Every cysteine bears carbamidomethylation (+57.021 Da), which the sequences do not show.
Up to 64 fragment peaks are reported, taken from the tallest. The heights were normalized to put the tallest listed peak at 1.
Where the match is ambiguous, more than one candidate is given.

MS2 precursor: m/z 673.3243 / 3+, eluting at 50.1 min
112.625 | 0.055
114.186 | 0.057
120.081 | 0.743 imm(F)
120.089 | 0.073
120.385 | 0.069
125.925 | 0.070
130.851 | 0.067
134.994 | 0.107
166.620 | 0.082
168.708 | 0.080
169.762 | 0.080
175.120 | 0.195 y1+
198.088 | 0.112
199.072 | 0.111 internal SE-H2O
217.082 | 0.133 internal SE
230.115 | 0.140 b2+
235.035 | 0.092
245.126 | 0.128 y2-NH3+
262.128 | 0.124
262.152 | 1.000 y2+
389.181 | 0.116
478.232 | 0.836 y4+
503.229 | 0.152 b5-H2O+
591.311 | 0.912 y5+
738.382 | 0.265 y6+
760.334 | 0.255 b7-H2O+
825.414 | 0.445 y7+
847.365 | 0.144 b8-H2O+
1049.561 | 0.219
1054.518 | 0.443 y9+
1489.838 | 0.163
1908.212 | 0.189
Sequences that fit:
#1 QTGFSEQSVTQSFLSESR 0.90
PTMs: none; Calculated mass: 2016.9389 Da; Bond coverage: 8 of 17; Order taken from the database: Q1-T2, G3-V9, T10-Q11, S15-E16

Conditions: Sample from Homo sapiens. Fragmentation technique: HCD.